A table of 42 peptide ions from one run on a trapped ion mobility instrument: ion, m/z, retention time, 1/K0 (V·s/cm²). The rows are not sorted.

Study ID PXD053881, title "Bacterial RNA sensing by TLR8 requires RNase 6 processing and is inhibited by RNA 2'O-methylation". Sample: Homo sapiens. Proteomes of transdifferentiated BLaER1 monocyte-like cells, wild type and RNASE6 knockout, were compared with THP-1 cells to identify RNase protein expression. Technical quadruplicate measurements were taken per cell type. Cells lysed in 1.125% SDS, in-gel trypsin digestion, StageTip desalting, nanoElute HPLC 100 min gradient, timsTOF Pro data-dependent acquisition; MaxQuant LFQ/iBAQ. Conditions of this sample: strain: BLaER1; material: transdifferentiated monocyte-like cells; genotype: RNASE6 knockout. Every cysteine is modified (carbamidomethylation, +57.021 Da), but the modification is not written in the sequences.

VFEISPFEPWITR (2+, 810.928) RT 87.4 min; 1/K0 = 1.066
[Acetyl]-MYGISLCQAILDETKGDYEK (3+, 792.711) RT 86.1 min; 1/K0 = 0.974
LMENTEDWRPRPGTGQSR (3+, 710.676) RT 27.5 min; 1/K0 = 0.901
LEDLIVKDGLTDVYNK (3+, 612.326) RT 64.7 min; 1/K0 = 0.856
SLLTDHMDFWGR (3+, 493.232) RT 73.2 min; 1/K0 = 0.799
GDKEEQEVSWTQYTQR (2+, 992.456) RT 39.6 min; 1/K0 = 1.127
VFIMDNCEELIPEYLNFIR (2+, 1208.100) RT 93.1 min; 1/K0 = 1.259
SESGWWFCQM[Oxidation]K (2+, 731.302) RT 61.6 min; 1/K0 = 0.956
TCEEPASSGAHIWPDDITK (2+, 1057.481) RT 48.8 min; 1/K0 = 1.130
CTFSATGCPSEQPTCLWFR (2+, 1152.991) RT 73.4 min; 1/K0 = 1.198
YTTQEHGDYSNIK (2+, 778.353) RT 11.2 min; 1/K0 = 1.012
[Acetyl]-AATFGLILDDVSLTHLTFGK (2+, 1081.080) RT 92.2 min; 1/K0 = 1.322
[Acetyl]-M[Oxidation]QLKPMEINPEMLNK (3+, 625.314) RT 64.6 min; 1/K0 = 0.828
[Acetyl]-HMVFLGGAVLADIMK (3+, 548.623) RT 92.2 min; 1/K0 = 0.863
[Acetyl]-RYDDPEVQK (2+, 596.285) RT 12.9 min; 1/K0 = 0.899
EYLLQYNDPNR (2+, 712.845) RT 44.8 min; 1/K0 = 0.972
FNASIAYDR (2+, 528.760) RT 32.6 min; 1/K0 = 0.853
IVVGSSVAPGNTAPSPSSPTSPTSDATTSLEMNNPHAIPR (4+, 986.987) RT 63.2 min; 1/K0 = 1.051
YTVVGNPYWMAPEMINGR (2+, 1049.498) RT 80.7 min; 1/K0 = 1.172
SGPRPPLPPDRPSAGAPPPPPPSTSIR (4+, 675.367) RT 41.7 min; 1/K0 = 0.926
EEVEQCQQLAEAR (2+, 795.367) RT 21.8 min; 1/K0 = 1.017
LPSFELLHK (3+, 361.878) RT 55.0 min; 1/K0 = 0.703
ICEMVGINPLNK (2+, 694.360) RT 57.7 min; 1/K0 = 0.962
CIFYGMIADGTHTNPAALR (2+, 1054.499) RT 69.2 min; 1/K0 = 1.224
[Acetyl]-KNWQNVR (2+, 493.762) RT 12.1 min; 1/K0 = 0.834
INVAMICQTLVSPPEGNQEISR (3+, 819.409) RT 77.7 min; 1/K0 = 0.942
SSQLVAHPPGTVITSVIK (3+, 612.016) RT 58.4 min; 1/K0 = 0.832
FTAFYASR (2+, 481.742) RT 35.2 min; 1/K0 = 0.806
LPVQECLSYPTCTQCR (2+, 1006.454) RT 50.8 min; 1/K0 = 1.121
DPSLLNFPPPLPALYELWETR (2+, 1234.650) RT 95.3 min; 1/K0 = 1.304
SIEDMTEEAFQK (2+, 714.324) RT 59.1 min; 1/K0 = 0.968
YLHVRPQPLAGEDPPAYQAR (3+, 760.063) RT 38.8 min; 1/K0 = 0.915
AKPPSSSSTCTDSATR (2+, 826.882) RT 6.0 min; 1/K0 = 1.040
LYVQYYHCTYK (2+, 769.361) RT 32.9 min; 1/K0 = 1.039
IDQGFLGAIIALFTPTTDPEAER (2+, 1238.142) RT 95.4 min; 1/K0 = 1.332
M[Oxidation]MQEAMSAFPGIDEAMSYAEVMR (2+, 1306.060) RT 89.4 min; 1/K0 = 1.305
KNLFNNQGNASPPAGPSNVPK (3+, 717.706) RT 33.2 min; 1/K0 = 0.884
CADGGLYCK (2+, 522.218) RT 10.5 min; 1/K0 = 0.844
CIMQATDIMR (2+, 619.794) RT 49.8 min; 1/K0 = 0.906
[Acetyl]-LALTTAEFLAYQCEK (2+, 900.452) RT 83.1 min; 1/K0 = 1.218
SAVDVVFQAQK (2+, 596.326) RT 45.2 min; 1/K0 = 0.904
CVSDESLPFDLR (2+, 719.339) RT 67.9 min; 1/K0 = 0.977